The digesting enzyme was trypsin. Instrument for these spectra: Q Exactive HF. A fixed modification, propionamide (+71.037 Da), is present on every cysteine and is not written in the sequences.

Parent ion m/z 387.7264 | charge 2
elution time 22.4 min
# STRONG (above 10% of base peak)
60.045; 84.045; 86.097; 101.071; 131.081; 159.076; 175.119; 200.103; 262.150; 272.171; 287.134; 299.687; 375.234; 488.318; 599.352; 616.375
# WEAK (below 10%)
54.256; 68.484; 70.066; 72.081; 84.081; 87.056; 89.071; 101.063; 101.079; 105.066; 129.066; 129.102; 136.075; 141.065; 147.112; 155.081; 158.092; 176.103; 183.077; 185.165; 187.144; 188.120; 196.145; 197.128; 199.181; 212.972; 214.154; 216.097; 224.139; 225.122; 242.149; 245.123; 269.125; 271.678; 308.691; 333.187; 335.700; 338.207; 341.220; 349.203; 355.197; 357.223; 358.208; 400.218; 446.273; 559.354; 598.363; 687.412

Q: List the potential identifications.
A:
  SAQLLSR, secure

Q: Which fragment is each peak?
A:
131.081	a2
101.071	Imm-Q
488.318	y4
159.076	b2
299.687	y5-H2O^2+
375.234	y3
616.375	y5
262.150	y2
86.097	Imm-L/I
175.119	y1
599.352	y5-NH3
287.134	b3
60.045	a1
84.045	Imm-Q-NH3
200.103	int(AQ)
598.363	y5-H2O
245.123	y2-NH3
214.154	int(QL-CO)
242.149	int(QL)
400.218	b4
308.691	y5^2+
158.092	y1-NH3
358.208	y3-NH3
269.125	b3-H2O
335.700	y6-NH3^2+
687.412	y6
141.065	b2-H2O
357.223	y3-H2O

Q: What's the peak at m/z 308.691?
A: The peak at m/z 308.691 is assigned to y5^2+, which represents the last 5 residues (QLLSR), charge 2+.

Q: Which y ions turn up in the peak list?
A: y1, y2, y3, y4, y5 and y6.

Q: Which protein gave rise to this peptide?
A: Ras-associating and dilute domain-containing protein (RADIL, A0AAA9SJ53), residues 17 to 23 (other genes whose proteins hold it: 1).